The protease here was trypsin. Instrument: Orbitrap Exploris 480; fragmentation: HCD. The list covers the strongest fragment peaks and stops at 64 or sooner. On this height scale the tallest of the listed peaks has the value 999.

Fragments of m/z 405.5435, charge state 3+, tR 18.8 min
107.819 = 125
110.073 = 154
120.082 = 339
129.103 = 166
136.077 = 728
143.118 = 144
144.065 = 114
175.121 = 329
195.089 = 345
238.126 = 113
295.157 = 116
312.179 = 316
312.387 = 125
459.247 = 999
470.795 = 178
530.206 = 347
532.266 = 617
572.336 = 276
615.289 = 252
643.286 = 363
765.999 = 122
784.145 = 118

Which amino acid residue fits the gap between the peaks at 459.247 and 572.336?
The gap amounts to 113.089; the matching residue is leucine or isoleucine (L/I) at residue mass 113.084.

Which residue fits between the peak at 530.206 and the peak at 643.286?
Here the gap is 113.080, a match for leucine or isoleucine (L/I) with its residue mass of 113.084.

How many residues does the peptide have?
It has 10 residues.

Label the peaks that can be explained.
175.121 is y1, 312.179 is y2, 459.247 is y3, 572.336 is y4, 195.089 is b2, 530.206 is b5, 643.286 is b6, 295.157 is y2-NH3, 110.073 is H immonium, 120.082 is F immonium, 136.077 is Y immonium

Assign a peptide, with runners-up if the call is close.
  GHYDGLIFHR (confidence 99%)

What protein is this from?
Peptidyl-prolyl cis-trans isomerase (C3Y92_08645, A0A4P6I0N0, Solidesulfovibrio carbinolicus), residues 71 to 80.

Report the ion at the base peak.
The peak at m/z 459.247 comes from y3, that is, the last 3 residues (FHR), charge 1+.